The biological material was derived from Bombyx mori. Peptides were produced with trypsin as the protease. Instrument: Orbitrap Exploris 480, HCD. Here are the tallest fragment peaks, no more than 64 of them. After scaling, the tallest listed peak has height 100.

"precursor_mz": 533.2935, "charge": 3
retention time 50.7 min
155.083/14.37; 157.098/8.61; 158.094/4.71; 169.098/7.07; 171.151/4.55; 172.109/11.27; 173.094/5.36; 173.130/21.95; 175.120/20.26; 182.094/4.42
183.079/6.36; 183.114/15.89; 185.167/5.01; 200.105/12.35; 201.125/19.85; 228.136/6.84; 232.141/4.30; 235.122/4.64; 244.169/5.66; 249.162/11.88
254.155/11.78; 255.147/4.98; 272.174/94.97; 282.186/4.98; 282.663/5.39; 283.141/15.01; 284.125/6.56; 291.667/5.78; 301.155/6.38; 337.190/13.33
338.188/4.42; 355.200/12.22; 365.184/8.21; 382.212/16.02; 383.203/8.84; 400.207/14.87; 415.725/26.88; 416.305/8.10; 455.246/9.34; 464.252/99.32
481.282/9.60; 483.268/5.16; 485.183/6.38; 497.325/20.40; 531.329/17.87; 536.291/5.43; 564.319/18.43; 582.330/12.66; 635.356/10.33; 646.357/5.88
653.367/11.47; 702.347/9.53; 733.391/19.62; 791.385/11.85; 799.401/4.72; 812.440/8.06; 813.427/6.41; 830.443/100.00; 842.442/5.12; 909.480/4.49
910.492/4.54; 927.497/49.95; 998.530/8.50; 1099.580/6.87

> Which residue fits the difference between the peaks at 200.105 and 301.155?
A residue mass of 101.048, that of threonine (T), matches the observed gap of 101.050.

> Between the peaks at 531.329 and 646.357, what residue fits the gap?
A gap of 115.028 fits aspartate (D), residue mass 115.027.

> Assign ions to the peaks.
y3 at 416.305; y4 at 531.329; y5 at 646.357; y6 at 733.391; y7 at 830.443; y7++ at 415.725; y8 at 927.497; y8++ at 464.252; y9 at 998.530; y10 at 1099.580; b2 at 200.105; b3 at 301.155; y7-H2O at 812.440; y8-H2O at 909.480; y8-H2O++ at 455.246; b2-H2O at 182.094; b2-NH3 at 183.079; b3-H2O at 283.141; b3-NH3 at 284.125; b4-H2O at 382.212; b5-H2O at 481.282; b6-H2O at 582.330; b7-H2O at 653.367; a2 at 172.109; internal-AT-H2O at 155.083; internal-AP at 169.098; internal-AT at 173.094; internal-TV-CO at 173.130; internal-TV-H2O at 183.114; internal-TV at 201.125

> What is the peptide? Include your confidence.
QATVVTAPPSDDRLK - 0.99

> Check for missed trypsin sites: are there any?
Total missed: 1 (after R13).